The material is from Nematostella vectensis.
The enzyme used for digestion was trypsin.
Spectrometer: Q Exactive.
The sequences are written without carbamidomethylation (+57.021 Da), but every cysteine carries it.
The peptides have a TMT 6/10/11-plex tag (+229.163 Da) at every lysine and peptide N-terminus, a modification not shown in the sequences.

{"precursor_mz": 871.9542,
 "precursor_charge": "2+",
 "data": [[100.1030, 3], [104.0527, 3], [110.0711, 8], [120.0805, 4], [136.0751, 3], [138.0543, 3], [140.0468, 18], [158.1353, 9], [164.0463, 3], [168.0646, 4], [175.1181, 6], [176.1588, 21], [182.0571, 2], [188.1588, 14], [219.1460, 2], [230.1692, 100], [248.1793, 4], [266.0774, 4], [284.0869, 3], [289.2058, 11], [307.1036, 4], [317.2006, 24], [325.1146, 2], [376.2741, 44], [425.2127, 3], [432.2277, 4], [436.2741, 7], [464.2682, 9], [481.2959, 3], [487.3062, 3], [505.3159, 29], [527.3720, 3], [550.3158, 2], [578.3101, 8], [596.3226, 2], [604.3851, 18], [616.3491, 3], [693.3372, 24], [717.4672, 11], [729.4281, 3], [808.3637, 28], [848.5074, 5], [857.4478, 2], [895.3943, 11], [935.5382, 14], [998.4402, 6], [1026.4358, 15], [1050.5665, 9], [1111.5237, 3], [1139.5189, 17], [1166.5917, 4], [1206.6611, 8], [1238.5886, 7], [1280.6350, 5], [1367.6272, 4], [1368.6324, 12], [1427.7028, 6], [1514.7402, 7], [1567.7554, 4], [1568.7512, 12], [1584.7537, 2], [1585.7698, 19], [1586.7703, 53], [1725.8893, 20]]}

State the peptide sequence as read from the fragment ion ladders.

Given a precursor m/z of 871.9542 and a charge of 2+, the neutral mass equals 1741.894 Da.

y ions, from the C-terminus, starting at water plus a proton (19.018):
y1 376.2741: +357.2563 = K(+229.16)
y2 505.3159: +129.0418 = E
y3 604.3851: +99.0692 = V
y4 717.4672: +113.0821 = L/I
y5 848.5074: +131.0402 = M
y6 935.5382: +87.0308 = S
y7 1050.5665: +115.0283 = D
What remains between the final y ion and the whole peptide (MH+)? 692.33 = a stretch of undetermined residues

In the b series, reading runs from the N-terminus and begins at a proton (1.007):
b1 317.2006: +316.1933 = S with the terminal +229.16
b2 464.2682: +147.0676 = F
b3 578.3101: +114.0419 = N
b4 693.3372: +115.0271 = D
b5 808.3637: +115.0265 = D
b6 895.3943: +87.0306 = S
b7 1026.4358: +131.0415 = M
b8 1139.5189: +113.0831 = L/I
b9 1238.5886: +99.0697 = V
b10 1367.6272: +129.0386 = E
Last b ion to whole peptide (MH+, less water): 357.26 = K(+229.16)

Peptide matched to the spectrum: SFNDDSMLVEK, computed mass 1741.896 Da. The mass differences alone cannot distinguish L from I.

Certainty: 99%
Labelled peaks:
ion	m/z
immonium M	104.0527
immonium F	120.0805
tag ion	230.1692
a1	289.2058
b1	317.2006
y1	376.2741
a2	436.2741
b2	464.2682
y2-H2O	487.3062
y2	505.3159
a3	550.3158
b3	578.3101
y3	604.3851
b4	693.3372
y4	717.4672
b5	808.3637
y5	848.5074
b6	895.3943
y6	935.5382
a7	998.4402
b7	1026.4358
y7	1050.5665
a8	1111.5237
b8	1139.5189
b9	1238.5886
b10	1367.6272